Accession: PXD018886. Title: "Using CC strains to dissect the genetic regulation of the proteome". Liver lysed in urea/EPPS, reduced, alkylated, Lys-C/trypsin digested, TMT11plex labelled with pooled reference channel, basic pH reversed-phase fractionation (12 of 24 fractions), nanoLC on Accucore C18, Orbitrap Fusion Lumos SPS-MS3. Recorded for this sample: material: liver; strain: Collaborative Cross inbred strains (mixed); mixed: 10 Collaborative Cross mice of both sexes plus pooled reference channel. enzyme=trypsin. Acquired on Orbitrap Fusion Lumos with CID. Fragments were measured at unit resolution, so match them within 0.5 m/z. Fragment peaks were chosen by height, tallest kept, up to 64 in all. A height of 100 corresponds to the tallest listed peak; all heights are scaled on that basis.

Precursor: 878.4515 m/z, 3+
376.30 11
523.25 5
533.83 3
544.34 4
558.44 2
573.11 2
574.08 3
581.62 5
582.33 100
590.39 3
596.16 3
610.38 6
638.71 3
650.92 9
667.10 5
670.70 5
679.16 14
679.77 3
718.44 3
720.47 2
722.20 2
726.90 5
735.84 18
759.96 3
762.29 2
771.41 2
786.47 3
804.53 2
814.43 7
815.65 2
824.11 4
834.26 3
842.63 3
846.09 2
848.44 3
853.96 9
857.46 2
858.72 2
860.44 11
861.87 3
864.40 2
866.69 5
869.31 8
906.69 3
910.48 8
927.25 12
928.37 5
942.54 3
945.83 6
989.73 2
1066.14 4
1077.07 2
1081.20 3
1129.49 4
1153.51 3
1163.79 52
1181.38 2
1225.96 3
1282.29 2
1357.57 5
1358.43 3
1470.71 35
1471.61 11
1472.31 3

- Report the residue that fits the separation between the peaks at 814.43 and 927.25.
  Subtraction gives 112.82, which matches the residue mass of leucine or isoleucine (L/I) (113.08).

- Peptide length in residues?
  Residues: 22.

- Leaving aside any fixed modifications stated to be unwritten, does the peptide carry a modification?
  Yes. On the peptide: acetylation on the N-terminus and a TMT 6/10/11-plex tag on K22.

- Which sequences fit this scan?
  [Acetyl]-SHNSQAFLSTNAGLPPSYETIK[TMT6plex] (confident)

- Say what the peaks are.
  [(582.33, "y8²⁺"), (1163.79, "y8"), (1470.71, "b14"), (735.84, "b14²⁺"), (679.16, "b13²⁺"), (927.25, "b8"), (376.30, "y1"), (1471.61, "b14 iso1"), (853.96, "y14²⁺"), (650.92, "b12²⁺"), (814.43, "b7"), (1357.57, "b13"), (928.37, "b8 iso1"), (590.39, "y3"), (759.96, "y12²⁺"), (596.16, "b5"), (1358.43, "b13 iso1")]

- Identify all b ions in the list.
  b5, b7, b8, b12, b13 and b14.

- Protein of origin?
  Interferon-induced transmembrane protein 2 (Ifitm2, Q99J93), residues 2 to 23; the same sequence is also encoded elsewhere (other genes: 1).

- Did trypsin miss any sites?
  Count: 0.

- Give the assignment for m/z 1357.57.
  m/z 1357.57 = b13; the first 13 residues (SHNSQAFLSTNAG), charge 1+.